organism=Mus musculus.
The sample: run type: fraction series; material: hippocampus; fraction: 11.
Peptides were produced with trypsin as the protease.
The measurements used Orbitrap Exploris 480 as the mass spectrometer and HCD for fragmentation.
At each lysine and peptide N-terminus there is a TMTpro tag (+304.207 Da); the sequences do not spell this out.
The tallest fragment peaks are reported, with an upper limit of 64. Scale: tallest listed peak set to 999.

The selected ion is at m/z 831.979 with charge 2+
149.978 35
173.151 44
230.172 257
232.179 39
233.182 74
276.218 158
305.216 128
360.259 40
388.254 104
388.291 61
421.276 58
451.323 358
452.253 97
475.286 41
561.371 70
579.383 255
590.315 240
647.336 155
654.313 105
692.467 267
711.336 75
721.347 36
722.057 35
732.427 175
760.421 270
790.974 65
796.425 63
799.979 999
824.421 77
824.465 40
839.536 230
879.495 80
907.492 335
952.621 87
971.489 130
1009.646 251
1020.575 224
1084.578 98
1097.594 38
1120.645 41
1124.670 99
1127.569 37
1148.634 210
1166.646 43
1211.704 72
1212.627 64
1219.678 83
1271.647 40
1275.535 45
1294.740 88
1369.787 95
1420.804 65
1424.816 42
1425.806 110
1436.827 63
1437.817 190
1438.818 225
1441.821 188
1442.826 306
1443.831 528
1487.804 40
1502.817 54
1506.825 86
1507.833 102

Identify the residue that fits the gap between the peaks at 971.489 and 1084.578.
The separation is 113.089, consistent with leucine or isoleucine (L/I) at residue mass 113.084.

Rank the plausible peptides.
1. M[+15.9949]SDGLFLQK | 0.99

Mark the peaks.
799.98: p-CH4SO++, 451.32: y1, 907.49: b6-CH4SO, 760.42: b5-CH4SO, 692.47: y3, 579.38: y2, 1009.65: y6, 590.32: b3-CH4SO, 839.54: y4, 1020.58: b7-CH4SO, 1148.63: b8-CH4SO, 647.34: b4-CH4SO, 971.49: b6, 305.22: tag ion, 654.31: b3, 1124.67: y7, 1084.58: b7, 452.25: b1, 952.62: y5, 824.42: b5, 711.34: b4, 1211.70: y8, 561.37: y2-H2O, 1212.63: b8, 796.43: a5, 475.29: b2-CH4SO